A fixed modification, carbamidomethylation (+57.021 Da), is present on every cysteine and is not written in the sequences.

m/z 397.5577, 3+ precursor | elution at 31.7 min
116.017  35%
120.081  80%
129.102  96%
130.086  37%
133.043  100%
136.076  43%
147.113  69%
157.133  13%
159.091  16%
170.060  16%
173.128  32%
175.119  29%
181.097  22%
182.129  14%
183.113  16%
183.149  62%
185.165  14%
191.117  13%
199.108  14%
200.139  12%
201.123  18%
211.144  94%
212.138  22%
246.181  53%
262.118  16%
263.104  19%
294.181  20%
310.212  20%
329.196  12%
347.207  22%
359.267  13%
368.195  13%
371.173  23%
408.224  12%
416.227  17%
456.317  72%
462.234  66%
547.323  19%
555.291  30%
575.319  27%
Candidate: KAFDICPLVK
Reliability: 0.99
Mods: only the fixed ones
Formula: C55H91N13O14S
Calculated mass: 1189.6529 Da
Error: -1.4 ppm
Matched intensity: 57%
Bonds covered: 8 of 9
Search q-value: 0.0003
From protein: Complement C5 (C5, P01031)
Species: Homo sapiens
Neutral mass: 1189.651 Da
Annotation:
147.113,y1+
246.181,y2+
359.267,y3+
456.317,y4+
200.139,b2+
347.207,b3+
462.234,b4+
575.319,b5+
129.102,y1-H2O+
130.086,y1-NH3+
182.129,b2-H2O+
183.113,b2-NH3+
329.196,b3-H2O+
547.323,a5+
310.212,int. PLV
371.173,int. ICP
120.081,immonium F
133.043,immonium C(cam)

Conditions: Organisms in this study: Mycobacterium tuberculosis and Homo sapiens. Conditions of this sample: material: blood plasma; extract: FASP tryptic digest. The proteins had been digested by trypsin. Instrument: Q Exactive, HCD.